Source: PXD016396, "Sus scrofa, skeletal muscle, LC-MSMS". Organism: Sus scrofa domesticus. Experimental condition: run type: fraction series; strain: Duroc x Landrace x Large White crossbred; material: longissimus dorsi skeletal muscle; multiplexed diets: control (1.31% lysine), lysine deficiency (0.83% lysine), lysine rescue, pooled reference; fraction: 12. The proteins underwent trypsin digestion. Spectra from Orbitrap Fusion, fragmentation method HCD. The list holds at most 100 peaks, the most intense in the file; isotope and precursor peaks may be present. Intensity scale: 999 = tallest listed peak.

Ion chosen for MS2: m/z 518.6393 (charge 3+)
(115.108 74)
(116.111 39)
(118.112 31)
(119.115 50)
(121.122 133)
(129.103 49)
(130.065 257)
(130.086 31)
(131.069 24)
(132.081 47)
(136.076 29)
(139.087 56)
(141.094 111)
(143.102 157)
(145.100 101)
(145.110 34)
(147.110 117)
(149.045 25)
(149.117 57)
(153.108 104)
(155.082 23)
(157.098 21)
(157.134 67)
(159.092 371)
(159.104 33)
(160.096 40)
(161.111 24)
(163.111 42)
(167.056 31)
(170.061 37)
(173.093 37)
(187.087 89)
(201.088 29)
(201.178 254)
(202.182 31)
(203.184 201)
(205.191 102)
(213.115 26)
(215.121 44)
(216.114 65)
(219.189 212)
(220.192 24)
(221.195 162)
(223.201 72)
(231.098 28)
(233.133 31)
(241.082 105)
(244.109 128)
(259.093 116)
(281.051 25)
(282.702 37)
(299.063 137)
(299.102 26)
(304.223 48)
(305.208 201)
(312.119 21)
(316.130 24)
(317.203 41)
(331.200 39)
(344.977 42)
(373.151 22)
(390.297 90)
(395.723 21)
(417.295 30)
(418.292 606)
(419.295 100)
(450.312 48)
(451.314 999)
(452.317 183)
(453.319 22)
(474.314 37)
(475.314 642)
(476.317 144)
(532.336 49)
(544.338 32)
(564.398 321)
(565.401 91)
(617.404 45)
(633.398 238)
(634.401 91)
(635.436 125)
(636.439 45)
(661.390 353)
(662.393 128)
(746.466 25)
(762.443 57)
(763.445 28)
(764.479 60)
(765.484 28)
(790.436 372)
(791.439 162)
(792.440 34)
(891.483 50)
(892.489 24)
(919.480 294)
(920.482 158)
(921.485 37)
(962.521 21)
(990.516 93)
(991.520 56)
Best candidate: [iTRAQ8plex]-LGWEEALK[iTRAQ8plex], probability 0.99
Modifications: an iTRAQ 8-plex tag on the N-terminus and an iTRAQ 8-plex tag on K8
Precursor error: -7.3 ppm
Matched intensity: 64%
Precursor neutral mass: 1552.896 Da
Order not fixed by the main ion series: none
Matched peaks: 115.11 tag reporter; 116.11 tag reporter; 118.11 tag reporter; 119.12 tag reporter; 121.12 tag reporter; 159.09 immonium W; 160.10 immonium W 13C; 259.09 int(EE); 282.70 y2++; 305.21 whole tag; 390.30 a1; 418.29 b1; 419.30 b1 13C; 451.31 y1; 452.32 y1 13C; 453.32 y1 13C2; 475.31 b2; 476.32 b2 13C; 564.40 y2; 565.40 y2 13C; 633.40 a3; 634.40 a3 13C; 635.44 y3; 636.44 y3 13C; 661.39 b3; 662.39 b3 13C; 746.47 y4-H2O; 762.44 a4; 763.45 a4 13C; 764.48 y4; 765.48 y4 13C; 790.44 b4; 791.44 b4 13C; 792.44 b4 13C2; 891.48 a5; 892.49 a5 13C; 919.48 b5; 920.48 b5 13C; 921.49 b5 13C2; 962.52 a6; 990.52 b6; 991.52 b6 13C